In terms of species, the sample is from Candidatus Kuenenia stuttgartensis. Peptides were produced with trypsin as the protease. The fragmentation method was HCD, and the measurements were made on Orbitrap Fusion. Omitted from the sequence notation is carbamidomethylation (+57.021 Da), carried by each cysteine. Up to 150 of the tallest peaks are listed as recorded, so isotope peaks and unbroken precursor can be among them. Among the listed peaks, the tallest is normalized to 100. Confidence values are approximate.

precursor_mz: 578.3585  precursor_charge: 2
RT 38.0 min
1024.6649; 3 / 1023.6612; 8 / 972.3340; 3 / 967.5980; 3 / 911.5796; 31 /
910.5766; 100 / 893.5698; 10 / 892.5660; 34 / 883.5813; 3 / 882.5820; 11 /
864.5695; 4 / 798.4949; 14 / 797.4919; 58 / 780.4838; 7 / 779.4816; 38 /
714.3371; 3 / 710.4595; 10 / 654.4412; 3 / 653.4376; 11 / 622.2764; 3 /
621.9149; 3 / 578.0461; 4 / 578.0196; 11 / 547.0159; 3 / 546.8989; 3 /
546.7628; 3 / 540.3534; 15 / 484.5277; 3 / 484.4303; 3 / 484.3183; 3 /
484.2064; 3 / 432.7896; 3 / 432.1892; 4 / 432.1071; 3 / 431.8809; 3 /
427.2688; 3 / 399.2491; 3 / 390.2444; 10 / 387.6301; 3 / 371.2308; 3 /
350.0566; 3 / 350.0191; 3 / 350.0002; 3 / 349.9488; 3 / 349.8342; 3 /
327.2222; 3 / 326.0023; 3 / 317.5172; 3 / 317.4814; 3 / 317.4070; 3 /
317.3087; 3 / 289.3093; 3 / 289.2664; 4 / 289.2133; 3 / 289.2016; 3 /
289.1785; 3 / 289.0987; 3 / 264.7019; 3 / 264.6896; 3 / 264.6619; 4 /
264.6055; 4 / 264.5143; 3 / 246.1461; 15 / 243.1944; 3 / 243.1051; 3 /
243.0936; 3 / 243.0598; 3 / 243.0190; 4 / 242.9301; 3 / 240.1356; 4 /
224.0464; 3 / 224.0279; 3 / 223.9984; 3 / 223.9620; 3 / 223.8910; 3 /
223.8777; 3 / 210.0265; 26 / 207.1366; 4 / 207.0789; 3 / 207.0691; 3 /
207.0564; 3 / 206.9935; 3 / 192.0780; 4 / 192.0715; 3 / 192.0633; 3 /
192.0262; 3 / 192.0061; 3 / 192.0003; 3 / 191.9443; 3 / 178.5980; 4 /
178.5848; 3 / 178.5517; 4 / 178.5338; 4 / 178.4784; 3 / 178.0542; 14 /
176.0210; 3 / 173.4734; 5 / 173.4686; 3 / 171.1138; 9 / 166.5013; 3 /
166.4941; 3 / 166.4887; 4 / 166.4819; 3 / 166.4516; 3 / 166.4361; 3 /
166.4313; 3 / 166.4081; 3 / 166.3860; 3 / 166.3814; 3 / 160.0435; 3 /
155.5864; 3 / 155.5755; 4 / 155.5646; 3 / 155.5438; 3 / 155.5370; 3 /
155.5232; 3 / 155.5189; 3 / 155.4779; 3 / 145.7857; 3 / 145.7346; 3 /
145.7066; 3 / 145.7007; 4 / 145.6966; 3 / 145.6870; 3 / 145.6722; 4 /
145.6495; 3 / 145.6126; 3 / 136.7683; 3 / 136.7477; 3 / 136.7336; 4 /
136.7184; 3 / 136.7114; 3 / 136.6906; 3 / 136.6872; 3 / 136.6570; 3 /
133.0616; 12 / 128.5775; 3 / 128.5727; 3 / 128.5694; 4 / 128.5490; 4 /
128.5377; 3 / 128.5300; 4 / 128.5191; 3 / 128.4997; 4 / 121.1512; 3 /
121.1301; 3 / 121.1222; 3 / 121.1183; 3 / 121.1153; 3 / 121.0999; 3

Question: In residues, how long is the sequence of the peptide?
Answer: The peptide is 13 residues long.

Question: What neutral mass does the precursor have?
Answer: Evaluating 2 × (m/z − 1.00728) gives 1154.702 Da.

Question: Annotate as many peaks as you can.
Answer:
133.0616	y(2)
171.1138	GL internal
246.1461	y(3)
327.2222	b(7) 2+
371.2308	ILGS internal
390.2444	b(9)-H2O 2+
399.2491	b(9) 2+
427.2688	b(5)
540.3534	b(6)
653.4376	b(7)
654.4412	b(7) 13C
710.4595	b(8)
779.4816	b(9)-H2O
780.4838	b(9)-H2O 13C
797.4919	b(9)
798.4949	b(9) 13C
882.5820	a(10)
883.5813	a(10) 13C
892.5660	b(10)-H2O
893.5698	b(10)-H2O 13C
910.5766	b(10)
911.5796	b(10) 13C
1023.6612	b(11)
1024.6649	b(11) 13C

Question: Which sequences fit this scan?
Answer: KGLAGILGSIIGG [99%]